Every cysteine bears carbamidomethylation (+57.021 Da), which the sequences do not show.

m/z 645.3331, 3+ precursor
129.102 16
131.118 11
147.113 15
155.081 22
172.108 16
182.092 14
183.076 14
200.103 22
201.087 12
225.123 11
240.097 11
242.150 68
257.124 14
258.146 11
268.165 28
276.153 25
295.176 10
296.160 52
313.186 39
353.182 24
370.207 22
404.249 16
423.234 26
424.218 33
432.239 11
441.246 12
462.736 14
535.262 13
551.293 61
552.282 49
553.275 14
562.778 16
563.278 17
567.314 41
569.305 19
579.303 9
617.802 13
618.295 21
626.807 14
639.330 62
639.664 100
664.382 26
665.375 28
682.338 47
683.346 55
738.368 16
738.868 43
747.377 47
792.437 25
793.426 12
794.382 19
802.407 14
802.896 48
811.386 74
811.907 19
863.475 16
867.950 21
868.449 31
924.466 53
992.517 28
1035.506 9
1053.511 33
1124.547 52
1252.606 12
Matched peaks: y1 +K = 147.113 | y2 +E = 276.153 | y3 +K = 404.249 | y4 +Y = 567.314 | y5 +D = 682.338 | y6 +E = 811.386 | y7 +L = 924.466 | y7++ = 462.736 | y8 +Q(+0.98) = 1053.511 | y9 +A = 1124.547 | y9++ = 562.778 | y10 +Q = 1252.606 | y10++ = 626.807 | y11++ +L = 683.346 | y12++ +Q = 747.377 | y14++ +LQ = 867.950 | b2 +QA = 200.103 | b3 +L = 313.186 | b4 +Q = 441.246 | b5 +Q = 569.305 | y1-H2O = 129.102 | y2-H2O = 258.146 | y8-H2O = 1035.506 | y10-H2O++ = 617.802 | y10-NH3++ = 618.295 | y12-H2O++ = 738.368 | y12-NH3++ = 738.868 | y13-H2O++ = 802.407 | y13-NH3++ = 802.896 | b2-H2O = 182.092 | b2-NH3 = 183.076 | b3-H2O = 295.176 | b3-NH3 = 296.160 | b4-H2O = 423.234 | b4-NH3 = 424.218 | b5-H2O = 551.293 | b5-NH3 = 552.282 | b6-H2O = 664.382 | b7-H2O = 792.437 | b7-NH3 = 793.426 | b8-H2O = 863.475 | b9-H2O = 992.517 | a2 = 172.108 | prec-H2O+++ = 639.330 | prec-NH3+++ = 639.664 | internal AQ(+0.98) = 201.087 | internal LQ = 242.150 | internal QQ = 257.124 | internal LQQ = 370.207 | y9++ 13C = 563.278 | y14++ 13C = 868.449
Peptide: QALQQLQAQ(+0.98)LEDYKEK - 99%
Modified residues: deamidation on Q9
Error: -0.9 ppm
Share of listed intensity explained: 87%
Source protein: Cingulin (CGN, Q9P2M7)
Protein's organism: Homo sapiens
Neutral mass: 1932.977 Da

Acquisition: Origin (species): Homo sapiens. Proteins were proteolysed with trypsin. MS/MS fragmentation: HCD.